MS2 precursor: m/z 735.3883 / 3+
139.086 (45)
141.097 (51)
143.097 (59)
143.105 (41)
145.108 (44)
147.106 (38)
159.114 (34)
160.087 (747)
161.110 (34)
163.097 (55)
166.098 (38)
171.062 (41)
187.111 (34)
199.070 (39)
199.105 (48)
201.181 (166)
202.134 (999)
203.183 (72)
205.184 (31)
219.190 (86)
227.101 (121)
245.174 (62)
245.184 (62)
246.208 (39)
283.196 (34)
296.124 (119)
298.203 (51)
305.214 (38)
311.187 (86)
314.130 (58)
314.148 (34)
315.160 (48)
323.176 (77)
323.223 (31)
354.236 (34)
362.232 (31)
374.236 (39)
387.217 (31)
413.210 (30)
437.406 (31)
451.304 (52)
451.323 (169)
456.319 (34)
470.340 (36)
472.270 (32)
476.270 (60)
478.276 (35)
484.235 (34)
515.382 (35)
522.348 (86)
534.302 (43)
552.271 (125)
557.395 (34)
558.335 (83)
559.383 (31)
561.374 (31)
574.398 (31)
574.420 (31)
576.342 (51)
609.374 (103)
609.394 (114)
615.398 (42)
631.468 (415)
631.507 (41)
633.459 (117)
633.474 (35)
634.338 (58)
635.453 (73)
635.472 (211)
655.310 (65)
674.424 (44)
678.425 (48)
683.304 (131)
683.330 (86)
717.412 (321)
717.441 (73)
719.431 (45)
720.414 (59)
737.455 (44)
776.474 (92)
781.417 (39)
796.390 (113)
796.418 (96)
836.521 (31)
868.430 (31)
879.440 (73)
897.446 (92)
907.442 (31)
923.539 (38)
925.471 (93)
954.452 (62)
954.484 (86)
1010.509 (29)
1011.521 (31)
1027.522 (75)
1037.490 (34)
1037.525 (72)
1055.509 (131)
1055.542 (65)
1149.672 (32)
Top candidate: (+304.21)-SC(+57.02)MLTGTPESVQSAK(+304.21)
Confidence: 99%
Modified residues: an iTRAQ 8-plex tag on the N-terminus, carbamidomethylation on C2 and an iTRAQ 8-plex tag on K15; Calculated mass: 2203.1438 Da; Precursor mass error: -0.3 ppm; Intensity explained: 18%; Taxon: Mus musculus; Stretches of unproven order: S1-C2, P8-E9
Assignments:
y1+: 451.323
y2+: 522.348
b2+: 552.271
y3+: 609.394
a3+: 655.310
b3+: 683.304
y4-H2O+: 719.431
y4-NH3+: 720.414
y4+: 737.455
b4+: 796.390
y5+: 836.521
b5-H2O+: 879.440
b5+: 897.446
y6+: 923.539
b6+: 954.484
a7+: 1027.522
b7-H2O+: 1037.490
b7+: 1055.509

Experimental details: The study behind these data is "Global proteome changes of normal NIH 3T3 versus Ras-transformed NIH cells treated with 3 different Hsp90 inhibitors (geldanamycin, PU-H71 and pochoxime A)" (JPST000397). The material is from Mus musculus. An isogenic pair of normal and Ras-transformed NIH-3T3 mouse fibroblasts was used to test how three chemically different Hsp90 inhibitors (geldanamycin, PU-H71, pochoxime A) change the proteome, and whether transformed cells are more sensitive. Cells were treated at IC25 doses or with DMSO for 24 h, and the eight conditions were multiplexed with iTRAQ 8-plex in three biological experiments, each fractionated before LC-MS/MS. The digestion used trypsin. For these measurements the instrument was TripleTOF 5600.